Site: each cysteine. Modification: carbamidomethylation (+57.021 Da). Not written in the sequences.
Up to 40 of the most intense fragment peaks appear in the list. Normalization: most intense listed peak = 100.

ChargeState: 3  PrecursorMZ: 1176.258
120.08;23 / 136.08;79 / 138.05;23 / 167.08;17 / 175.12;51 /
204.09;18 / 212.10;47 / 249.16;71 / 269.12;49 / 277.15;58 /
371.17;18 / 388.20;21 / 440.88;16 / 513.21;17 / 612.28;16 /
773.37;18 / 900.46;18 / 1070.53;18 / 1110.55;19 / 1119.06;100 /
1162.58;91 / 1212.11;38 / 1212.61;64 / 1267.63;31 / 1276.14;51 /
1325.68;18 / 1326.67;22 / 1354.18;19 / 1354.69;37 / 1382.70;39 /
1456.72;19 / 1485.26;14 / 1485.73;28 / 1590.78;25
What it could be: {"YLAPNGFGGVQVSPPNENIVVNSPFRPWWER": 0.90}
Mods: none
Intensity explained: 76%
Cleavages seen: 12 of 30
Order not shown by the fragments: Y1-L2, A3-F7, P15-E17, N18-R26, P27-E30
Interpreted peaks:
mz,ion
120.08,imm(F)
136.08,imm(Y)
175.12,y1
212.10,PN internal
249.16,a2
269.12,PNG internal
277.15,b2
773.37,y5
900.46,y14^2+
1070.53,y17^2+
1110.55,y18-NH3^2+
1119.06,y18^2+
1162.58,y19^2+
1212.11,y20^2+
1212.61,y20^2+ iso1
1267.63,y21-NH3^2+
1276.14,y21^2+
1325.68,y22^2+
1354.18,y23^2+
1382.70,y24^2+

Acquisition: The sample derives from Rattus norvegicus. Recorded for this sample: method: nanoLC-MS/MS, data-dependent acquisition, label-free. Proteolysis was carried out with trypsin.